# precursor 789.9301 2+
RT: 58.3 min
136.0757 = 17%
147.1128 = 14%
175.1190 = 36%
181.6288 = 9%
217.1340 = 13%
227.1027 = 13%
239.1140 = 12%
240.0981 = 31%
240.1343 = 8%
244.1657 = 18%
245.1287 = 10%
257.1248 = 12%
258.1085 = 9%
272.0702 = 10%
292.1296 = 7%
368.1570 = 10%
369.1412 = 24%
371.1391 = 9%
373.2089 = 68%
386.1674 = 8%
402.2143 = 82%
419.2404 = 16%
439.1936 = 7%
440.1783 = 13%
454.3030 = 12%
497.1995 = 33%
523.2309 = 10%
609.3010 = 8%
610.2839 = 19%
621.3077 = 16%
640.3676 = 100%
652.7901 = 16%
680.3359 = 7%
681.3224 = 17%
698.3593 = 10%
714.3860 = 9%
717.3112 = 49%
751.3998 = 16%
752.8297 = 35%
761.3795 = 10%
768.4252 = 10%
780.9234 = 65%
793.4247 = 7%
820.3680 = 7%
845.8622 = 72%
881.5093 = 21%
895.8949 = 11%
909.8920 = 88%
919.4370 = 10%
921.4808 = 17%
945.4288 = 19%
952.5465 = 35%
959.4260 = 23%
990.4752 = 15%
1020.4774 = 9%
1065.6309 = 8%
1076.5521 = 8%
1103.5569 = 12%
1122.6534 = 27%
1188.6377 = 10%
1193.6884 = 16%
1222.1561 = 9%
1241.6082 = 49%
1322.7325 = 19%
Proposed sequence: QQEAGLALQPGLPEK (0.99)
Calculated monoisotopic mass: 1577.8413 Da
Precursor error: +2.7 ppm
Share of listed intensity explained: 47%
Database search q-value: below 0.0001
Measured neutral mass: 1577.846 Da
Assigned peaks:
136.0757 = 17% ?
147.1128 = 14% y1
175.1190 = 36% ?
181.6288 = 9% ?
217.1340 = 13% ?
227.1027 = 13% internal PE
239.1140 = 12% b2-H2O
240.0981 = 31% b2-NH3
240.1343 = 8% ?
244.1657 = 18% ?
245.1287 = 10% ?
257.1248 = 12% b2
258.1085 = 9% internal QE
272.0702 = 10% ?
292.1296 = 7% ?
368.1570 = 10% b3-H2O
369.1412 = 24% b3-NH3
371.1391 = 9% ?
373.2089 = 68% y3
386.1674 = 8% b3
402.2143 = 82% ?
419.2404 = 16% ?
439.1936 = 7% b4-H2O
440.1783 = 13% b4-NH3
454.3030 = 12% ?
497.1995 = 33% b5-NH3
523.2309 = 10% ?
609.3010 = 8% b6-H2O
610.2839 = 19% b6-NH3
621.3077 = 16% ?
640.3676 = 100% y6
652.7901 = 16% ?
680.3359 = 7% b7-H2O
681.3224 = 17% b7-NH3
698.3593 = 10% ?
714.3860 = 9% ?
717.3112 = 49% ?
751.3998 = 16% y7-NH3
752.8297 = 35% ?
761.3795 = 10% ?
768.4252 = 10% y7
780.9234 = 65% parent-H2O^2
793.4247 = 7% b8-H2O
820.3680 = 7% ?
845.8622 = 72% ?
881.5093 = 21% y8
895.8949 = 11% ?
909.8920 = 88% ?
919.4370 = 10% ?
921.4808 = 17% b9-H2O
945.4288 = 19% ?
952.5465 = 35% y9
959.4260 = 23% ?
990.4752 = 15% ?
1020.4774 = 9% ?
1065.6309 = 8% y10
1076.5521 = 8% ?
1103.5569 = 12% ?
1122.6534 = 27% y11
1188.6377 = 10% b12-H2O
1193.6884 = 16% y12
1222.1561 = 9% ?
1241.6082 = 49% ?
1322.7325 = 19% y13

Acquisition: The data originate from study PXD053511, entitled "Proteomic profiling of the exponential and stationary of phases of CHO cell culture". Species of origin: Cricetulus griseus. The proteins were cleaved with trypsin. Spectra were recorded on Orbitrap Eclipse using HCD fragmentation.